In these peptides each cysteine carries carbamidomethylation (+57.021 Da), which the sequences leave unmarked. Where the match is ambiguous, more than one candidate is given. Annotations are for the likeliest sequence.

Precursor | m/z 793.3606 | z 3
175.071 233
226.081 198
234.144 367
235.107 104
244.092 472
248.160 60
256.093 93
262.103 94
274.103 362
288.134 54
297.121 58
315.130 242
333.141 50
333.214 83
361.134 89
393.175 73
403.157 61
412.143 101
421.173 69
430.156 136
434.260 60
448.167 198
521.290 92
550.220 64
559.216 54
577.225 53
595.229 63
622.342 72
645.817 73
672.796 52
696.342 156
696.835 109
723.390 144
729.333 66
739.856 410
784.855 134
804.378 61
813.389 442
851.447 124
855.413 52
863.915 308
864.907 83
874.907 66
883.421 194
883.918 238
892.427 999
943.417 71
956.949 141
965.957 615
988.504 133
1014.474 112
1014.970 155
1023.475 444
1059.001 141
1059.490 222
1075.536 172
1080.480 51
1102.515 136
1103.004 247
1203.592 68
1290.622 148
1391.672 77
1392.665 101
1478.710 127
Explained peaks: y2 +SK (234.144) | y3 +V (333.214) | y4 +T (434.260) | y5 +S (521.290) | y6 +T (622.342) | y7 +T (723.390) | y8 +Q (851.447) | y9 +H (988.504) | y10 +S (1075.536) | y11 +Q (1203.592) | y12 +S (1290.622) | y12²⁺ (645.817) | y13 +T (1391.672) | y13²⁺ (696.342) | y14 +S (1478.710) | y14²⁺ (739.856) | y15²⁺ +F (813.389) | y16²⁺ +T (863.915) | y17²⁺ +G (892.427) | y18²⁺ +F (965.957) | y19²⁺ +D (1023.475) | y20²⁺ +A (1059.001) | y21²⁺ +S (1102.515) | b2 +SS (175.071) | b3 +S (262.103) | b4 +A (333.141) | b5 +D (448.167) | b6 +F (595.229) | y15-H2O²⁺ (804.378) | y17-H2O²⁺ (883.421) | y17-NH3²⁺ (883.918) | y18-H2O²⁺ (956.949) | y19-H2O²⁺ (1014.474) | y19-NH3²⁺ (1014.970) | b3-H2O (244.092) | b4-H2O (315.130) | b5-H2O (430.156) | b6-H2O (577.225) | int FS (235.107) | int SAD-H2O (256.093) | int SAD (274.103) | int SSAD (361.134) | int GTFS (393.175) | int SADF (421.173) | y13 13C (1392.665)
Candidate: SSSADFGTFSTSQSHQTTSTVSK
Confidence: 99%
Mods: none
Elemental formula: C98H152N28O41
Precursor mass error: -2.9 ppm
Backbone bonds with an ion: 20 of 22
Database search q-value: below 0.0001
Neutral mass: 2377.060 Da
Residues whose order the peaks leave open: S22-K23

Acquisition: The sample is from Cricetulus griseus. Sample details: strain: CHO-K1 (monoclonal antibody producing); material: cells; medium: SFM-II; treatment: 37 °C (no shift). The protein sample was treated with trypsin for digestion. Note that the data were acquired on Orbitrap Eclipse with HCD fragmentation.